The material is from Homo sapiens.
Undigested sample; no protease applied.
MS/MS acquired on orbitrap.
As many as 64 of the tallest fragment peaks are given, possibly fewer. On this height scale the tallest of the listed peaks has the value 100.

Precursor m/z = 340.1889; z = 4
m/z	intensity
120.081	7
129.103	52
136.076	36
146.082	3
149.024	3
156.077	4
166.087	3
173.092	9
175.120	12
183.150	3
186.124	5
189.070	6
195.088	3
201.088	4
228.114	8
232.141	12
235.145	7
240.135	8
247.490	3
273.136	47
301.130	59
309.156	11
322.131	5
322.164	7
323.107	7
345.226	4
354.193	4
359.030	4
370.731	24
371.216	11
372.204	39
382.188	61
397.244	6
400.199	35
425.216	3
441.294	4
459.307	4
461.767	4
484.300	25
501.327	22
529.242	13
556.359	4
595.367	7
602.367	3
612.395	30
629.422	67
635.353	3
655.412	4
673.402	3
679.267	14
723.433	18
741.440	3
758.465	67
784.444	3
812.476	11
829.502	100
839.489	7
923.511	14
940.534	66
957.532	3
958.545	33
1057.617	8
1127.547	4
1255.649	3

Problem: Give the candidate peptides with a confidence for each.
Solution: HYVEAEKLRGR (0.99)

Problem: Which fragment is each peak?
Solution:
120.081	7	unknown
129.103	52	unknown
136.076	36	Y immonium
146.082	3	unknown
149.024	3	unknown
156.077	4	unknown
166.087	3	unknown
173.092	9	EA-CO internal
175.120	12	y1
183.150	3	unknown
186.124	5	unknown
189.070	6	unknown
195.088	3	unknown
201.088	4	EA internal
228.114	8	unknown
232.141	12	y2
235.145	7	unknown
240.135	8	unknown
247.490	3	unknown
273.136	47	a2
301.130	59	b2
309.156	11	unknown
322.131	5	unknown
322.164	7	unknown
323.107	7	unknown
345.226	4	unknown
354.193	4	unknown
359.030	4	unknown
370.731	24	y6-H2O++
371.216	11	y3-NH3
372.204	39	a3
382.188	61	b3-H2O
397.244	6	unknown
400.199	35	b3
425.216	3	unknown
441.294	4	unknown
459.307	4	unknown
461.767	4	unknown
484.300	25	y4-NH3
501.327	22	y4
529.242	13	b4
556.359	4	unknown
595.367	7	unknown
602.367	3	unknown
612.395	30	y5-NH3
629.422	67	y5
635.353	3	unknown
655.412	4	unknown
673.402	3	unknown
679.267	14	unknown
723.433	18	unknown
741.440	3	y6-NH3
758.465	67	y6
784.444	3	unknown
812.476	11	y7-NH3
829.502	100	y7
839.489	7	unknown
923.511	14	unknown
940.534	66	y8-H2O
957.532	3	unknown
958.545	33	y8
1057.617	8	y9
1127.547	4	unknown
1255.649	3	unknown

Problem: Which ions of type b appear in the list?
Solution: b2, b3 and b4.

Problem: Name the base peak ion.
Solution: m/z 829.502 represents y7, namely the last 7 residues (AEKLRGR), charge 1+.

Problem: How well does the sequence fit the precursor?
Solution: The deviation from the calculated m/z of 340.1888 is +0.2 ppm.

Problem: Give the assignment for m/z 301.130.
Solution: The peak at m/z 301.130 comes from b2, that is, the first 2 residues (HY), charge 1+.